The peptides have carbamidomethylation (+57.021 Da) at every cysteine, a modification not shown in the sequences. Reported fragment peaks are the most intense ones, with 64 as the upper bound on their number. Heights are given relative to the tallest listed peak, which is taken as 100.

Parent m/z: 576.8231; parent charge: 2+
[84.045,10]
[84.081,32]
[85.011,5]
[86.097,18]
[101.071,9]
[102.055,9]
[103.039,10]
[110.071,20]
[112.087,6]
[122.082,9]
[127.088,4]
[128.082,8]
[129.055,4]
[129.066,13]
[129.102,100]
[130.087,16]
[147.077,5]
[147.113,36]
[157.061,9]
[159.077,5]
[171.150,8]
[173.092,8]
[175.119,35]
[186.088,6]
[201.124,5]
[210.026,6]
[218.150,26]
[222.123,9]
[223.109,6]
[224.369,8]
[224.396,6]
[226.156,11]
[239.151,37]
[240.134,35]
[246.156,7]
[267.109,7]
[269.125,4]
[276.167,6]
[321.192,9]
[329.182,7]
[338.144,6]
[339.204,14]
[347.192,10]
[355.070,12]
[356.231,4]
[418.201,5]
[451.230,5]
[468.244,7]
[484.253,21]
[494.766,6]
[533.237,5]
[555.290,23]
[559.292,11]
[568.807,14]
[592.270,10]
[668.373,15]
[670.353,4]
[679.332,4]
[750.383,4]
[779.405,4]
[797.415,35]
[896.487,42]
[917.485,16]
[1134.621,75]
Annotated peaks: 84.045 = imm(E-H2O), 84.081 = imm(K-NH3), 86.097 = imm(L/I), 101.071 = a1+, 102.055 = imm(E), 110.071 = imm(H), 129.102 = y1-H2O+, 130.087 = y1-NH3+, 147.113 = y1+, 201.124 = y2-NH3+, 218.150 = y2+, 239.151 = b2-H2O+, 240.134 = b2-NH3+, 267.109 = int(HE), 329.182 = y3-H2O+, 338.144 = int(AHE), 339.204 = b3-NH3+, 347.192 = y3+, 356.231 = b3+, 451.230 = int(ELAH), 468.244 = b8++, 484.253 = y4+, 494.766 = b9-H2O++, 555.290 = y5+, 668.373 = y6+, 779.405 = y7-H2O+, 797.415 = y7+, 896.487 = y8+, 917.485 = b8-H2O+
ID: QKVELAHEAK (prob. 99%)
PTMs: none
Mass error: +1.5 ppm
Explained intensity: 62%
Backbone bonds with an ion: 8 of 9
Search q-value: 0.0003
Stretches of unproven order: Q1-K2

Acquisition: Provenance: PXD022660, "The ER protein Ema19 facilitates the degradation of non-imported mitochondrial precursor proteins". Species listed for the study: Chlamydomonas reinhardtii and Saccharomyces cerevisiae. Conditions of this sample: material: cell lysate; medium: full medium with 2% glucose; extract: GFP-Trap co-immunoprecipitation, on-bead tryptic digest. Digestion of the proteins employed trypsin. Measurements were performed with Q Exactive HF as the instrument. Peaks come from MaxQuant's processed lists, in which most multiply charged fragments are given as 1+.